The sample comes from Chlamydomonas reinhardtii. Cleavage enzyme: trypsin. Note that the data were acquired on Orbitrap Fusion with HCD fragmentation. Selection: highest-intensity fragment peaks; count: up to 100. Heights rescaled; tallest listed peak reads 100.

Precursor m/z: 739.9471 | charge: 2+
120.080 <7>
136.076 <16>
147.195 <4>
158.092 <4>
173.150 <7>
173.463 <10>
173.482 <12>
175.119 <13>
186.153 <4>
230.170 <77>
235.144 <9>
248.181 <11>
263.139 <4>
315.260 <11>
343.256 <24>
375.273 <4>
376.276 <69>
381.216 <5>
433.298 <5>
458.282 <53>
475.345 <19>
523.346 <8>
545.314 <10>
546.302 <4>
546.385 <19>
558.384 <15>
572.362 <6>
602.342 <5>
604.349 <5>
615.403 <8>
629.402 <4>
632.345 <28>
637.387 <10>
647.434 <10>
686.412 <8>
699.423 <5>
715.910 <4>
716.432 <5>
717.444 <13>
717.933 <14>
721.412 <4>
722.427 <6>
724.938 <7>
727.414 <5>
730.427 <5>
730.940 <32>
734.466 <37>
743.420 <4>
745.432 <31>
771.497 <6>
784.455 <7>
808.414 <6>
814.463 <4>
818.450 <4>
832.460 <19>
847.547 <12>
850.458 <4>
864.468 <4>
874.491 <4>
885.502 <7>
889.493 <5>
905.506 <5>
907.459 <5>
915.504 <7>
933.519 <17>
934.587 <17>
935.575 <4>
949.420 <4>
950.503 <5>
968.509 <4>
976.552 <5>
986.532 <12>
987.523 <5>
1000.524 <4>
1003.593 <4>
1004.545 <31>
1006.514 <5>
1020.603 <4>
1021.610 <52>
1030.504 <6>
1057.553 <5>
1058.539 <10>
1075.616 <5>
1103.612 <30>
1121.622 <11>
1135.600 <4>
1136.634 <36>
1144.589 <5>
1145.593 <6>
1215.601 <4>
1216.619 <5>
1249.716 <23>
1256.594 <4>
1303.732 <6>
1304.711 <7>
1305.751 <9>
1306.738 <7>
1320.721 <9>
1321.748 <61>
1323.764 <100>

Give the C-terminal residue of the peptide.
That is lysine (K).

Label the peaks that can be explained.
376.276 (y1), 475.345 (y2), 546.385 (y3), 647.434 (y4), 734.466 (y5), 847.547 (y6), 934.587 (y7), 1021.610 (y8), 1136.634 (y9), 343.256 (b1), 458.282 (b2), 545.314 (b3), 632.345 (b4), 745.432 (b5), 832.460 (b6), 933.519 (b7), 1004.545 (b8), 1103.612 (b9), 717.444 (y5-17), 1003.593 (y8-18), 727.414 (b5-18), 814.463 (b6-18), 915.504 (b7-18), 986.532 (b8-18), 315.260 (a1), 604.349 (a4), 976.552 (a8), 1075.616 (a9), 730.940 (parent-18^2), 230.170 (intact tag)

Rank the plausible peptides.
  (tmt)-LDSSISTAVK(tmt) - 0.99